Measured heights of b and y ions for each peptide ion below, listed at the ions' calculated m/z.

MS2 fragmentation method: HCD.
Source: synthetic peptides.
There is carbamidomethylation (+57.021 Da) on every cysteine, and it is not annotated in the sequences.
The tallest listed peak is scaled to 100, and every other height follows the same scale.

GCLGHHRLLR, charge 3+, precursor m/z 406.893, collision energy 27
m/z=175.119, rel_int=18, id=y1
m/z=218.059, rel_int=20, id=b2
m/z=279.198, rel_int=2, id=y4++
m/z=288.203, rel_int=1, id=y2
m/z=331.143, rel_int=2, id=b3
m/z=347.727, rel_int=9, id=y5++
m/z=401.287, rel_int=2, id=y3
m/z=416.257, rel_int=6, id=y6++
m/z=444.767, rel_int=65, id=y7++
m/z=501.309, rel_int=100, id=y8++
m/z=581.325, rel_int=2, id=y9++

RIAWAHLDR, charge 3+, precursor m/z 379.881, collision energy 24
m/z=175.119, rel_int=23, id=y1
m/z=264.158, rel_int=5, id=b4++
m/z=270.192, rel_int=3, id=b2
m/z=270.648, rel_int=89, id=y4++
m/z=290.146, rel_int=17, id=y2
m/z=306.167, rel_int=15, id=y5++
m/z=341.230, rel_int=22, id=b3
m/z=368.206, rel_int=29, id=b6++
m/z=399.206, rel_int=4, id=y6++
m/z=403.230, rel_int=100, id=y3
m/z=424.748, rel_int=3, id=b7++
m/z=434.725, rel_int=4, id=y7++
m/z=482.262, rel_int=12, id=b8++
m/z=491.267, rel_int=9, id=y8++
m/z=527.309, rel_int=35, id=b4
m/z=540.289, rel_int=57, id=y4
m/z=598.346, rel_int=90, id=b5
m/z=611.326, rel_int=21, id=y5
m/z=735.405, rel_int=5, id=b6
m/z=797.405, rel_int=3, id=y6
m/z=868.442, rel_int=4, id=y7

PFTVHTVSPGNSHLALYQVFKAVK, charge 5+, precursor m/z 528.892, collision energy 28
m/z=147.113, rel_int=42, id=y1
m/z=245.128, rel_int=26, id=b2
m/z=246.181, rel_int=12, id=y2
m/z=291.655, rel_int=49, id=b5++
m/z=296.694, rel_int=13, id=y5++
m/z=317.218, rel_int=13, id=y3
m/z=342.179, rel_int=47, id=b6++
m/z=445.245, rel_int=13, id=b4
m/z=445.313, rel_int=25, id=y4
m/z=454.558, rel_int=15, id=b13+++
m/z=491.790, rel_int=11, id=y8++
m/z=515.932, rel_int=32, id=b15+++
m/z=553.626, rel_int=37, id=b16+++
m/z=582.303, rel_int=18, id=b5
m/z=583.850, rel_int=37, id=y10++
m/z=591.333, rel_int=100, id=y16+++
m/z=592.382, rel_int=67, id=y5
m/z=607.981, rel_int=20, id=b17+++
m/z=620.344, rel_int=50, id=y17+++
m/z=640.392, rel_int=34, id=y11++
m/z=691.450, rel_int=56, id=y6
m/z=773.394, rel_int=18, id=b15++
m/z=829.936, rel_int=34, id=b16++
m/z=886.496, rel_int=21, id=y16++

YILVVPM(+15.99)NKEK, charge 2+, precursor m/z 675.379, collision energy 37
m/z=147.113, rel_int=4, id=y1
m/z=276.155, rel_int=2, id=y2
m/z=277.155, rel_int=100, id=b2
m/z=381.694, rel_int=10, id=y6++
m/z=390.239, rel_int=44, id=b3
m/z=404.250, rel_int=6, id=y3
m/z=431.229, rel_int=4, id=y7++
m/z=489.307, rel_int=8, id=b4
m/z=518.293, rel_int=11, id=y4
m/z=537.305, rel_int=1, id=y9++
m/z=602.326, rel_int=1, id=b10++
m/z=665.329, rel_int=5, id=y5
m/z=762.381, rel_int=81, id=y6
m/z=861.450, rel_int=24, id=y7
m/z=960.518, rel_int=12, id=y8
m/z=1073.602, rel_int=13, id=y9
m/z=1074.602, rel_int=6, id=b9
m/z=1186.686, rel_int=1, id=y10

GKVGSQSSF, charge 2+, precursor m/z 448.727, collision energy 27
m/z=166.086, rel_int=100, id=y1
m/z=186.124, rel_int=34, id=b2
m/z=253.118, rel_int=43, id=y2
m/z=279.156, rel_int=5, id=b6++
m/z=285.192, rel_int=14, id=b3
m/z=340.150, rel_int=5, id=y3
m/z=342.214, rel_int=6, id=b4
m/z=557.304, rel_int=15, id=b6
m/z=644.336, rel_int=28, id=b7
m/z=711.331, rel_int=13, id=y7
m/z=731.368, rel_int=38, id=b8

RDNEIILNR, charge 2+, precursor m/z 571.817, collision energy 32
m/z=175.119, rel_int=100, id=y1
m/z=272.135, rel_int=75, id=b2
m/z=289.162, rel_int=17, id=y2
m/z=314.656, rel_int=5, id=b5++
m/z=371.198, rel_int=6, id=b6++
m/z=386.178, rel_int=7, id=b3
m/z=402.246, rel_int=17, id=y3
m/z=515.221, rel_int=51, id=b4
m/z=515.330, rel_int=19, id=y4
m/z=628.305, rel_int=60, id=b5
m/z=628.414, rel_int=39, id=y5
m/z=741.389, rel_int=92, id=b6
m/z=757.457, rel_int=14, id=y6
m/z=854.473, rel_int=54, id=b7
m/z=871.500, rel_int=60, id=y7
m/z=968.516, rel_int=60, id=b8
m/z=986.527, rel_int=56, id=y8

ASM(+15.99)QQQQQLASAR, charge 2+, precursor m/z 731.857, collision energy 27
m/z=159.076, rel_int=1, id=b2
m/z=175.119, rel_int=22, id=y1
m/z=246.156, rel_int=29, id=y2
m/z=306.112, rel_int=14, id=b3
m/z=333.188, rel_int=100, id=y3
m/z=404.225, rel_int=83, id=y4
m/z=434.170, rel_int=24, id=b4
m/z=515.275, rel_int=2, id=y9++
m/z=517.309, rel_int=49, id=y5
m/z=562.229, rel_int=29, id=b5
m/z=579.305, rel_int=9, id=y10++
m/z=645.368, rel_int=50, id=y6
m/z=652.822, rel_int=44, id=y11++
m/z=690.288, rel_int=19, id=b6
m/z=696.338, rel_int=12, id=y12++
m/z=773.426, rel_int=61, id=y7
m/z=818.346, rel_int=13, id=b7
m/z=901.485, rel_int=74, id=y8
m/z=946.405, rel_int=12, id=b8
m/z=1029.544, rel_int=47, id=y9
m/z=1059.489, rel_int=19, id=b9
m/z=1130.526, rel_int=16, id=b10
m/z=1157.602, rel_int=34, id=y10
m/z=1217.558, rel_int=3, id=b11
m/z=1288.595, rel_int=2, id=b12

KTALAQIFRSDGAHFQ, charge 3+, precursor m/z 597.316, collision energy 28
m/z=147.076, rel_int=16, id=y1
m/z=230.150, rel_int=6, id=b2
m/z=294.145, rel_int=28, id=y2
m/z=414.271, rel_int=2, id=b4
m/z=431.204, rel_int=7, id=y3
m/z=515.314, rel_int=1, id=b9++
m/z=532.749, rel_int=2, id=y9++
m/z=559.262, rel_int=8, id=y5
m/z=589.291, rel_int=3, id=y10++
m/z=616.343, rel_int=6, id=b11++
m/z=653.320, rel_int=8, id=y11++
m/z=680.373, rel_int=17, id=b13++
m/z=688.839, rel_int=20, id=y12++
m/z=745.381, rel_int=17, id=y13++
m/z=748.902, rel_int=35, id=b14++
m/z=761.321, rel_int=2, id=y7
m/z=780.900, rel_int=66, id=y14++
m/z=822.436, rel_int=23, id=b15++
m/z=831.423, rel_int=100, id=y15++
m/z=1064.491, rel_int=2, id=y9